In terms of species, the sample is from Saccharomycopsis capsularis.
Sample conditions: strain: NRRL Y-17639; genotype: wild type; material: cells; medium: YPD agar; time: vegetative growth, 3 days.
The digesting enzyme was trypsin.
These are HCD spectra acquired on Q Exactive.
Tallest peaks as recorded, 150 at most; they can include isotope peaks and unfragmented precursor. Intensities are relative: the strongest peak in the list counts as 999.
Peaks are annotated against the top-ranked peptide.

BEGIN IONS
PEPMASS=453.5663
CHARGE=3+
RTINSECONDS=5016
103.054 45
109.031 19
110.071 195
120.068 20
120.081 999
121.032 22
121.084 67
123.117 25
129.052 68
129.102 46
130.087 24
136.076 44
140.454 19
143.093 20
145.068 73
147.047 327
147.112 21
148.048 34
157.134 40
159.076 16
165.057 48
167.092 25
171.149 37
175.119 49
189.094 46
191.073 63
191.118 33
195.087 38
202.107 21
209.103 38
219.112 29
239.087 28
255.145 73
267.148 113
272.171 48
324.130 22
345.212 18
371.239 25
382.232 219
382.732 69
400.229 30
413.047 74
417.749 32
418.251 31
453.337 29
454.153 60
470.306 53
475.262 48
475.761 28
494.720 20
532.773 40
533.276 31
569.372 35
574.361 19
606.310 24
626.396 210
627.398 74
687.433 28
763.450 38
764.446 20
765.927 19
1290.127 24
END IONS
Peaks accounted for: 175.119 y1 +R, 272.171 y2 +P, 371.239 y3 +V, 470.306 y4 +V, 569.372 y5 +V, 626.396 y6 +G, 763.450 y7 +H, 382.232 y7²⁺, 417.749 y8²⁺ +A, 475.262 y9²⁺ +N[+0.9840], 532.773 y10²⁺ +D, 606.310 y11²⁺ +F, 255.145 y2-NH3, 267.148 a2, 167.092 int(HG-CO), 195.087 int(HG), 209.103 int(AH), 324.130 int(N[+0.9840]AH), 110.071 H immonium, 120.081 F immonium, 121.084 F immonium isotope, 382.732 y7²⁺ isotope, 418.251 y8²⁺ isotope, 475.761 y9²⁺ isotope, 533.276 y10²⁺ isotope, 627.398 y6 isotope
Match: FFDN[+0.9840]AHGVVVPR, high, 99%
Modifications: deamidation on N4; Precursor mass error: -0.6 ppm; Explained intensity: 63%; Bonds covered: 11 of 11; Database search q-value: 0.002; Source protein: UTP--glucose-1-phosphate uridylyltransferase (DASC09_060970, A0AAV5QXC7)